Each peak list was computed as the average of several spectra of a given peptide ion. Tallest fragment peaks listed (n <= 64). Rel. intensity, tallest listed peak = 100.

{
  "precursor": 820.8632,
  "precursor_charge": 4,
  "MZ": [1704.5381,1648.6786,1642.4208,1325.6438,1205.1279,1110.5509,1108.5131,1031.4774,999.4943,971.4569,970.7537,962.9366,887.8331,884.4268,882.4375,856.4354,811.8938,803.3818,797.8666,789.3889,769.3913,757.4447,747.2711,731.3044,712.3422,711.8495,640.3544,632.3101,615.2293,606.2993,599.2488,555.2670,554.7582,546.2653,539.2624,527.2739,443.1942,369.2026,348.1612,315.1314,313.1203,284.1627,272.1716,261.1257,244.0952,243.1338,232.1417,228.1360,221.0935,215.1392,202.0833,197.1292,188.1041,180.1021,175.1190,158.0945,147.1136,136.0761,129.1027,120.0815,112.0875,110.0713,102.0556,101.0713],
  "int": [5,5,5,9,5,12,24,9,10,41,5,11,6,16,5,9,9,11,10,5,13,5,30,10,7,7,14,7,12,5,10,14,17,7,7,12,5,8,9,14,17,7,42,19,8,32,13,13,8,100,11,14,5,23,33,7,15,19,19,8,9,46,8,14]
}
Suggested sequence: EILNTDSM(+15.99)HYHGSNAGN(+0.98)GGTVHSDEIASHGR
How sure: strong, 85%
Modified residues: oxidation on M8 and deamidation on N17 | Chemical formula: C133H202N44O52S | Explained intensity: 52% | Bonds covered: 12 of 30 | Protein match: 1,4-alpha-glucan branching enzyme GlgB (glgB, P07762) | Species: Escherichia coli
Peak labels:
ion	m/z
y1	175.1190
y2	232.1417
y3	369.2026
y5	527.2739
y6	640.3544
y7	769.3913
y8	884.4268
y9	971.4569
y10	1108.5131
y10++	554.7582
y14++	711.8495
y16++	797.8666
b2	243.1338
y1-NH3	158.0945
a1	102.0556
a2	215.1392
SN internal	202.0833
LN internal	228.1360
AGN(+0.98) internal	244.0952
imm(H)	110.0713
imm(R-NH3)	112.0875
imm(Y)	136.0761
y10++ M+1	555.2670
y14++ M+1	712.3422

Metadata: Sample origin: Escherichia coli. Method used for fragmentation: HCD.